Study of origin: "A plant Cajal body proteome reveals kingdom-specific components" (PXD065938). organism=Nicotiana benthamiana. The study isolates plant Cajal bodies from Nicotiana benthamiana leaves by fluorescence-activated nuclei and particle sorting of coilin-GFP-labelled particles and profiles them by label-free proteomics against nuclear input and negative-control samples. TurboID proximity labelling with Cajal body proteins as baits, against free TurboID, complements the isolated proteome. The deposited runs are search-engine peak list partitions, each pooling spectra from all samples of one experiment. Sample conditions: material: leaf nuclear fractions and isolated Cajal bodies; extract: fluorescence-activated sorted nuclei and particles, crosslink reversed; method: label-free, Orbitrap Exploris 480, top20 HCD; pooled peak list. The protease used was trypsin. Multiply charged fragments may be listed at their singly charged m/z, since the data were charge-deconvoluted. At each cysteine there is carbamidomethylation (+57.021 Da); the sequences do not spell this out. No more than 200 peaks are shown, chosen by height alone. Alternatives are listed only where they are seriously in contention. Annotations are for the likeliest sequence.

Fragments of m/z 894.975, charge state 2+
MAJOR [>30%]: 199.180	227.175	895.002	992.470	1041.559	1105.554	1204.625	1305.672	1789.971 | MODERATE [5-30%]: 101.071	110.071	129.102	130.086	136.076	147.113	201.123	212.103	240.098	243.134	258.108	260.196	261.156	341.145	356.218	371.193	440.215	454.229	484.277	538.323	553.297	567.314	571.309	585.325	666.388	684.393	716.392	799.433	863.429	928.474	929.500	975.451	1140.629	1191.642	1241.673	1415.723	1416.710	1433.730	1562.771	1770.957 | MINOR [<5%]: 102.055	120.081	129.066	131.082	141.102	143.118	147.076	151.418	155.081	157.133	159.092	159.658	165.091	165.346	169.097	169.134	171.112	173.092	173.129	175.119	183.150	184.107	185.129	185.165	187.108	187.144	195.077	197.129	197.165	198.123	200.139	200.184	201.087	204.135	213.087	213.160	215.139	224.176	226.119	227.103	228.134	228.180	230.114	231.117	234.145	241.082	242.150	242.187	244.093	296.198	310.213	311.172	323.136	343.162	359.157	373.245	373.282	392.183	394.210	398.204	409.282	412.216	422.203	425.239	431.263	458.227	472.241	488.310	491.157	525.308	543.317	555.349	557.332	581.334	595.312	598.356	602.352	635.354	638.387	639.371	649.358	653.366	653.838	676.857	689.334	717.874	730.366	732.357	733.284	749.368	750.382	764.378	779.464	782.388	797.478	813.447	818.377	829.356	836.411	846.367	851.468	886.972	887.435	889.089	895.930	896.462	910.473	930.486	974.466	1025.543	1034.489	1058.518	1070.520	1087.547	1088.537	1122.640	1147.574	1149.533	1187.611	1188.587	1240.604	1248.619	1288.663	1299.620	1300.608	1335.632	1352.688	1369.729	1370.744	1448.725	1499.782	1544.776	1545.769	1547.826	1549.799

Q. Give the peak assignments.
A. 1105.55 y9; 992.47 y8; 1305.67 y11; 1204.63 y10; 199.18 a2; 227.18 b2; 1041.56 y9-CH4SO; 863.43 y7; 147.11 y1; 1433.73 y12; 129.10 y1-H2O; 1241.67 y11-CH4SO; 356.22 b3; 341.15 internal EQT-H2O; 1562.77 y13; 716.39 y6; 666.39 b6-H2O; 1140.63 y10-CH4SO; 567.31 b5-H2O; 1415.72 y12-H2O; 585.33 b5; 243.13 internal LE; 371.19 internal LEQ; 928.47 y8-CH4SO; 240.10 internal EQ-H2O; 258.11 internal EQ; 684.39 b6; 260.20 y2; 130.09 y1-NH3; 484.28 b4; 799.43 y7-CH4SO; 1416.71 y12-NH3; 101.07 Imm-Q; 975.45 y8-NH3; 201.12 internal TV; 212.10 internal QT-H2O; 215.14 internal LE-CO; 488.31 y4; 373.28 y3; 230.11 internal QT; 359.16 internal EQT; 200.18 a2+i; 173.13 internal TV-CO; 213.16 internal VL; 185.17 internal VL-CO; 1544.78 y13-H2O; 974.47 y8-H2O; 472.24 internal LEQT; 228.18 b2+i; 1088.54 y9-NH3; 602.35 y5; 343.16 internal NDL; 458.23 internal EQTV; 242.19 y2-H2O; 102.06 Imm-E; 1369.73 y12-CH4SO; 779.46 b7-H2O; 1087.55 y9-H2O; 557.33 a5; 1545.77 y13-H2O+i; 797.48 b7; 491.16 internal M(ox)NND; 1370.74 y12-CH4SO+i; 231.12 internal QT+i

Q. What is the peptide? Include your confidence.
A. ILEQTVLEM(ox)NNDLIK
Assignment confidence: 99%